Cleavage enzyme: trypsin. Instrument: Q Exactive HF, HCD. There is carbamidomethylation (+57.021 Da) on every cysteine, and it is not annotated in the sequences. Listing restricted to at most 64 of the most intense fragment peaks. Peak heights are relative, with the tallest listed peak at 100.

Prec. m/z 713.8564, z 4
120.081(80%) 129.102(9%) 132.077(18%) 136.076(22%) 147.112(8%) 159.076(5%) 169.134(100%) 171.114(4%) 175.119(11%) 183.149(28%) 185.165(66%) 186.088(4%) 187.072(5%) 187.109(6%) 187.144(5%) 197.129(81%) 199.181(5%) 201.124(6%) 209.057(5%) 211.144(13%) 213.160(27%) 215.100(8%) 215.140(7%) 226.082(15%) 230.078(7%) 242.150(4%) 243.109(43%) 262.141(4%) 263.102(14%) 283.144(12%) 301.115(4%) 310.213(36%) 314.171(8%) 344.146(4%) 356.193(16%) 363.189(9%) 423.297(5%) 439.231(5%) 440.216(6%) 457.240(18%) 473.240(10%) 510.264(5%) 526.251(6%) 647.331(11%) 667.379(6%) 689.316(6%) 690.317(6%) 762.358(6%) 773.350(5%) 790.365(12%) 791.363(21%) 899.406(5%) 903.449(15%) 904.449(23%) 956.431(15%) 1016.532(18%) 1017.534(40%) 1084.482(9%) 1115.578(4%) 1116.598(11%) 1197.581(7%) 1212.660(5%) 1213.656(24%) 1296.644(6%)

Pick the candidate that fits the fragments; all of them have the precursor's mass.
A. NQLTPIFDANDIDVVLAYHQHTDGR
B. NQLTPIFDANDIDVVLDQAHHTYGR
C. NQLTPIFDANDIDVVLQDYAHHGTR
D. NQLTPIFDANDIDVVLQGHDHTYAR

Answer: D

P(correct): 0.99
Peak assignments: 120.081 is immonium F, 243.109 is b2, 136.076 is immonium Y, 457.240 is b4, 356.193 is b3, 226.082 is b2-NH3, 956.431 is y8, 175.119 is y1, 647.331 is y5, 473.240 is internal PIFD, 1084.482 is y9, 314.171 is internal DVV, 1197.581 is y10, 667.379 is b6, 762.358 is y6, 440.216 is b4-NH3, 1296.644 is y11, 510.264 is y4, 439.231 is b4-H2O, 899.406 is y7, 301.115 is internal DAN, 344.146 is internal DID
Likely also present: VLPVIITYYTDK, 2+, precursor 712.90. Ions: 147.112 is y1, 213.160 is b2, 262.141 is y2, 310.213 is b3, 363.189 is y3, 526.251 is y4, 689.316 is y5, 790.365 is y6, 903.449 is y7, 1016.532 is y8